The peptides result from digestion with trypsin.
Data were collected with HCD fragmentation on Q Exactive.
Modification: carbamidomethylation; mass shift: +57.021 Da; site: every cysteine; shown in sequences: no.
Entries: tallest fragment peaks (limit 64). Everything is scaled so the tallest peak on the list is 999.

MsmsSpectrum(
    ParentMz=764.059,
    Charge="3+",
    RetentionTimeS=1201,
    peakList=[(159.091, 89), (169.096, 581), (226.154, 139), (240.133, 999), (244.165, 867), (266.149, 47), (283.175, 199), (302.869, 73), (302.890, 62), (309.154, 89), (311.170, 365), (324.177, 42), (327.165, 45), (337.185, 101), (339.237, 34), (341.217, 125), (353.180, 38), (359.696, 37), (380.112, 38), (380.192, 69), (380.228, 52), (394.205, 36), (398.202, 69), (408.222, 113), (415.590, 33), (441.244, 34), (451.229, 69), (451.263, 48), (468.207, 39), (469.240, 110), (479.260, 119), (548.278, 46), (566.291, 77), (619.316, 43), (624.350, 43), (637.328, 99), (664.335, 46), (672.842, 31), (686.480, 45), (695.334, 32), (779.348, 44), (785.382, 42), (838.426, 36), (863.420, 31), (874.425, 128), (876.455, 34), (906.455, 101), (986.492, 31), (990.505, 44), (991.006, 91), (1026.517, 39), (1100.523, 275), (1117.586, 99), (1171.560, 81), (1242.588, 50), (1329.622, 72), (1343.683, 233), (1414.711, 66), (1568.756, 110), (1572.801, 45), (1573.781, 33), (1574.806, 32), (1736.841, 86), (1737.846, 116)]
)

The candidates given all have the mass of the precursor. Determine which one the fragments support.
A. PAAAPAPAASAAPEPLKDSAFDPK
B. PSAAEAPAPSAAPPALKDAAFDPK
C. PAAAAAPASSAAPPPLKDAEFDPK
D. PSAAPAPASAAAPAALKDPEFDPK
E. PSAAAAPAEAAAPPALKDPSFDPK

A fits best. Tally of matched b and y ions: 15 for A, 3 for B, 5 for C, 2 for D and 7 for E.

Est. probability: 0.99
Ions assigned: 169.096 is b2, 226.154 is y2-H2O, 240.133 is b3, 244.165 is y2, 266.149 is PAP internal, 283.175 is a4, 311.170 is b4, 327.165 is PAAS internal, 337.185 is APAP internal, 339.237 is PLK internal, 380.228 is a5, 398.202 is PAASA internal, 408.222 is b5, 451.263 is a6, 469.240 is PAASAA internal, 479.260 is b6, 664.335 is y6, 779.348 is y7, 876.455 is b11, 906.455 is y18++, 990.505 is y20++, 991.006 is y20++ isotope, 1117.586 is y10, 1343.683 is y12, 1414.711 is y13, 1572.801 is y15